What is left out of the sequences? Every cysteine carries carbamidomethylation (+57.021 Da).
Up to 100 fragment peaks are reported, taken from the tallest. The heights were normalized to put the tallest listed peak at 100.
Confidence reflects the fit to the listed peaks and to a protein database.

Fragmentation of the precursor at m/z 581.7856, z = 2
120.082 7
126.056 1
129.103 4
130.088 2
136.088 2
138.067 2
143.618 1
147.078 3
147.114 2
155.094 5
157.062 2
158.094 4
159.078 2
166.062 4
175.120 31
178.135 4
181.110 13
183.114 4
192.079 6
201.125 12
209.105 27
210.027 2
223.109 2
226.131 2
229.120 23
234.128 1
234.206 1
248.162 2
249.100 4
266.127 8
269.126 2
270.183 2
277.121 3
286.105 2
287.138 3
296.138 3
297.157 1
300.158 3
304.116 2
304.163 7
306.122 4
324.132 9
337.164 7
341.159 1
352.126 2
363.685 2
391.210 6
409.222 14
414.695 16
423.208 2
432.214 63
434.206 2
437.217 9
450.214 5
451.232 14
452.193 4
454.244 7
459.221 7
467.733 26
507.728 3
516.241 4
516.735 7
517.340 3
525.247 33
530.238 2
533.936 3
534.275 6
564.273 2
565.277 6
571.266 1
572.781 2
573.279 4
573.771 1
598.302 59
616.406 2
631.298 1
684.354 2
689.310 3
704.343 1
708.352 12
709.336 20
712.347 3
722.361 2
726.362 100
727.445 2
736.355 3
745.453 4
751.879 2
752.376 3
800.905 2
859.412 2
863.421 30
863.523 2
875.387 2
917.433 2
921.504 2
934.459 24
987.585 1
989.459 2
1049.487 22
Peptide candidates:
#1 IDAHQFFER (99%)
Modifications: none
Elemental formula: C53H75N15O15
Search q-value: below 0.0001
Residues whose order the peaks leave open: none
Interpreted peaks:
| m/z | ion |
|---|---|
| 120.082 | imm F |
| 158.094 | y_1-NH3 |
| 175.120 | y_1 |
| 181.110 | internal-AH-CO |
| 201.125 | a_2 |
| 209.105 | internal-AH |
| 229.120 | b_2 |
| 266.127 | internal-HQ |
| 277.121 | internal-FE |
| 287.138 | y_2-NH3 |
| 300.158 | b_3 |
| 304.163 | y_2 |
| 324.132 | internal-DAH |
| 337.164 | internal-AHQ |
| 363.685 | y_5^2 |
| 409.222 | a_4 |
| 423.208 | y_6-H2O^2 |
| 432.214 | y_6^2 |
| 434.206 | y_3-NH3 |
| 437.217 | b_4 |
| 451.232 | y_3 |
| 452.193 | internal-DAHQ |
| 459.221 | y_7-NH3^2 |
| 467.733 | y_7^2 |
| 516.241 | y_8-H2O^2 |
| 516.735 | y_8-NH3^2 |
| 525.247 | y_8^2 |
| 565.277 | b_5 |
| 572.781 | precursor-H2O^2 |
| 573.279 | precursor-NH3^2 |
| 598.302 | y_4 |
| 684.354 | a_6 |
| 708.352 | y_5-H2O |
| 709.336 | y_5-NH3 |
| 712.347 | b_6 |
| 726.362 | y_5 |
| 859.412 | b_7 |
| 863.421 | y_6 |
| 917.433 | y_7-NH3 |
| 934.459 | y_7 |
| 1049.487 | y_8 |

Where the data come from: The proteins had been digested by trypsin. Measured on Orbitrap Exploris 480 (HCD).